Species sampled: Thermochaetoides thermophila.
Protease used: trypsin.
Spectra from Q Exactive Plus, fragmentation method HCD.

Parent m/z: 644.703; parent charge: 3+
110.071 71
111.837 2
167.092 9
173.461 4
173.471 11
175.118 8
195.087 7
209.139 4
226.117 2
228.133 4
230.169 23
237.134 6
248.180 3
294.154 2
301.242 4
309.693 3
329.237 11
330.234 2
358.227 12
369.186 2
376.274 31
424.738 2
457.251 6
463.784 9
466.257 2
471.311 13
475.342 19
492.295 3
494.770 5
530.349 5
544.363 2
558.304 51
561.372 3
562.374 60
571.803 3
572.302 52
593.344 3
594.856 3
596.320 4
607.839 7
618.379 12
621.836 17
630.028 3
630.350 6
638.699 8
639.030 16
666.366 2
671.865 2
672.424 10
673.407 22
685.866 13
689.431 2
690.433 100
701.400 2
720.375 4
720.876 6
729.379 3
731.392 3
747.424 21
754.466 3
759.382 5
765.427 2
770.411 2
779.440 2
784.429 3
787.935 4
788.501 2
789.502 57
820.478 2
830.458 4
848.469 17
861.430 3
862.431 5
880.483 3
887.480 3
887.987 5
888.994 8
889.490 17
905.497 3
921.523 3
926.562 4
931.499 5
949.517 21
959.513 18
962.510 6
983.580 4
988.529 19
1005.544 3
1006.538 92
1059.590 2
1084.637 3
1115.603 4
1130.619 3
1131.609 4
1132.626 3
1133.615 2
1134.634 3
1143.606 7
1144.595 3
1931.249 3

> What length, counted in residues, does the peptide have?
13 amino acid residues.

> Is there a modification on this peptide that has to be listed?
Yes, as follows: a TMT 6/10/11-plex tag on the N-terminus and a TMT 6/10/11-plex tag on K13.

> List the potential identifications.
(tmt)-QIFETTGHVQSVK(tmt) (near certain, 99%)

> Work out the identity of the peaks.
376.27 y1 | 475.34 y2 | 562.37 y3 | 690.43 y4 | 789.50 y5 | 926.56 y6 | 463.78 y6(2+) | 983.58 y7 | 492.30 y7(2+) | 1084.64 y8 | 593.34 y9(2+) | 731.39 y11(2+) | 787.94 y12(2+) | 358.23 b1 | 471.31 b2 | 618.38 b3 | 747.42 b4 | 848.47 b5 | 949.52 b6 | 1006.54 b7 | 1143.61 b8 | 572.30 b8(2+) | 621.84 b9(2+) | 685.87 b10(2+) | 729.38 b11(2+) | 544.36 y3-H2O | 672.42 y4-H2O | 673.41 y4-NH3 | 830.46 b5-H2O | 931.50 b6-H2O | 988.53 b7-H2O | 720.38 b11-H2O(2+) | 330.23 a1 | 820.48 a5 | 921.52 a6 | 1115.60 a8 | 638.70 precursor-H2O(3+) | 639.03 precursor-NH3(3+) | 167.09 internal GH-CO | 195.09 internal GH | 209.14 internal HV-CO | 228.13 internal VQ | 237.13 internal HV | 294.15 internal GHV | 110.07 imm(H) | 230.17 whole tag | 720.88 b11-H2O(2+) isotope

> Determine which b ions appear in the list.
b1, b2, b3, b4, b5, b6, b7, b8, b9, b10 and b11.

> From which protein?
Putative polyadenylated RNA protein (CTHT_0071140, G0SFK3, Chaetomium thermophilum), residues 111 to 123.

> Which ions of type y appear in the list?
y1, y2, y3, y4, y5, y6, y7, y8, y9, y11 and y12.

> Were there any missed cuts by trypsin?
No.